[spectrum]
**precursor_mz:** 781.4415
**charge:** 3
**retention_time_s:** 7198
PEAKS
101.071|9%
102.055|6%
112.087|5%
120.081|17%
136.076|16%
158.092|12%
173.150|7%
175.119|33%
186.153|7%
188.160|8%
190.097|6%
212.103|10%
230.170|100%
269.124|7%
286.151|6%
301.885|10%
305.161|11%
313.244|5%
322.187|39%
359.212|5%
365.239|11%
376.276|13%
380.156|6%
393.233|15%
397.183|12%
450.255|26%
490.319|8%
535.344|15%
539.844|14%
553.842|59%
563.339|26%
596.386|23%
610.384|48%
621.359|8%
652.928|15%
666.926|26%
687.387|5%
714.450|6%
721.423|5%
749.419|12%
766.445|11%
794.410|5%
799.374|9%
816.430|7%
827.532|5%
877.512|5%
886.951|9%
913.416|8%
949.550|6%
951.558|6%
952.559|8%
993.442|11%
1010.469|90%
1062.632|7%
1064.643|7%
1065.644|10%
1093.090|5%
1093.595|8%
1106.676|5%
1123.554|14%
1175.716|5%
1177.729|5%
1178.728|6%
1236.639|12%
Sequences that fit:
1. (tmt)-YGIWK(tmt)LIPNGQYEFR: 99%
PTMs: a TMT 6/10/11-plex tag on the N-terminus and a TMT 6/10/11-plex tag on K5 | Elemental formula: C107[13C]8H170N24[15N]2O26 | Stretches of unproven order: G10-E13
Fragment matches:
Q immonium 101.07
E immonium 102.06
R-NH3 immonium 112.09
F immonium 120.08
Y immonium 136.08
y1-NH3 158.09
y1 175.12
int PN 212.10
cleaved tag 230.17
int PNG 269.12
y2-NH3 305.16
y2 322.19
a1 365.24
b1 393.23
int PNGQ 397.18
b2 450.26
a3 535.34
b5^2 553.84
b3 563.34
b6^2 610.38
b7^2 666.93
int GIWK(tmt) 714.45
a4 721.42
b4 749.42
y6 799.37
y7 913.42
y8-NH3 993.44
y8 1010.47
b5 1106.68
y9 1123.55
y10 1236.64

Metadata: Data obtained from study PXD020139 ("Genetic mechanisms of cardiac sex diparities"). The sample is from Mus musculus. Recorded for this sample: material: heart; mixed conditions: sexes and strains or genotypes in one TMT set; fraction: 3. Digested with trypsin. Run on Q Exactive HF, fragmented with HCD.